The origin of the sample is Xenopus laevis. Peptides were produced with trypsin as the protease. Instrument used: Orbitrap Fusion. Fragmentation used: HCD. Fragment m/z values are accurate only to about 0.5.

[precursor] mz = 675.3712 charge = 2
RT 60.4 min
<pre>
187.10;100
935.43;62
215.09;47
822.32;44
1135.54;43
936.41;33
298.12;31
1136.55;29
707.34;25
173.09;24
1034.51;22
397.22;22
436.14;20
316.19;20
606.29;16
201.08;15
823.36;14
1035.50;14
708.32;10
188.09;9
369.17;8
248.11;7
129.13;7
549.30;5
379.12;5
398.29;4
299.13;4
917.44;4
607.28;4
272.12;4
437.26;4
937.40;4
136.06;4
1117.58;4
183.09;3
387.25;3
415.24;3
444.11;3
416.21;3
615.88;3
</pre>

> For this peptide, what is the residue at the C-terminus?
K (lysine).

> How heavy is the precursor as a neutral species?
1348.728 Da, obtained as 2 × (m/z − 1.00728).

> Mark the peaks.
y2 +TK at 248.11, y3 +M at 379.12, y4 +G at 436.14, y5 +I at 549.30, y6 +G at 606.29, y7 +T at 707.34, y8 +D at 822.32, y9 +I at 935.43, y10 +V at 1034.51, y11 +T at 1135.54, b2 +TL at 215.09, b3 +T at 316.19, b4 +V at 415.24, y1-H2O at 129.13, y9-H2O at 917.44, y11-H2O at 1117.58, y12-H2O++ at 615.88, b3-H2O at 298.12, b4-H2O at 397.22, a2 at 187.10, a4 at 387.25, b4-H2O M+1 at 398.29, y4 M+1 at 437.26, y6 M+1 at 607.28, y7 M+1 at 708.32, y8 M+1 at 823.36, y9 M+1 at 936.41, y10 M+1 at 1035.50, y11 M+1 at 1136.55

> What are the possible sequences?
1. TLTVIDTGIGMTK, 99%

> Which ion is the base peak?
It is a2 at m/z 187.10: the first 2 residues (TL), charge 1+, minus CO.

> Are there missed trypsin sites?
No site was missed.